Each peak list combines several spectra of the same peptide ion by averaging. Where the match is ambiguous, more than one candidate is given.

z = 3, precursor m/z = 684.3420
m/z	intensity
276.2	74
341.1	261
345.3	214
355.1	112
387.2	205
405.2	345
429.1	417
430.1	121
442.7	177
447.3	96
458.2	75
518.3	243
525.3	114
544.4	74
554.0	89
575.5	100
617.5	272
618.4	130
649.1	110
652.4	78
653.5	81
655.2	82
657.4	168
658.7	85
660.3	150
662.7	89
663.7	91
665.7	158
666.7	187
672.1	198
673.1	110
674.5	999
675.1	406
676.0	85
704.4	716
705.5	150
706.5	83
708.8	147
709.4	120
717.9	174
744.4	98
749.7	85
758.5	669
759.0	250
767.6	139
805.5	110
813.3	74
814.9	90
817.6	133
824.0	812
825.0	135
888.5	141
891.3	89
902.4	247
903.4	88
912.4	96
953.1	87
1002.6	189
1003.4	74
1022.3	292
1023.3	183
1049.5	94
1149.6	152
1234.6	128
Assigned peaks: 405.2 y3 +EEK, 518.3 y4 +L, 704.4 y6 +SV, 817.6 y7 +I, 1002.6 y9 +GQ, 1149.6 y10 +F, 575.5 y10^2, 447.3 b5, 544.4 b6 +P, 657.4 b7 +L, 744.4 b8 +S, 902.4 b10 +SA, 1049.5 b11 +F, 525.3 b11^2, 554.0 b12^2 +G, 1234.6 b13 +Q, 674.5 b14^2 +I, 717.9 b15^2 +S, 767.6 b16^2 +V, 824.0 b17^2 +L, 387.2 y3-18, 429.1 b5-18, 813.3 b9-18, 442.7 b10-18^2, 708.8 b15-18^2, 758.5 b16-18^2, 814.9 b17-18^2, 888.5 y17^2 or b18^2, 430.1 b5-18 iso1, 705.5 y6 iso1, 903.4 b10 iso1, 1003.4 y9 iso1
Proposed peptide: M(+15.99)GAGNPLSSAFGQISVLEEK - confident
Modified residues: oxidation on M1
Calculated monoisotopic mass: 2050.0041 Da
Intensity explained: 62%
Bonds covered: 12 of 19
Protein: Meiotically up-regulated gene 64 protein (mug64, Q10253)

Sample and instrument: This one is from Schizosaccharomyces pombe. Fragmented using CID. MS2 resolution: low (0.5 m/z tolerance).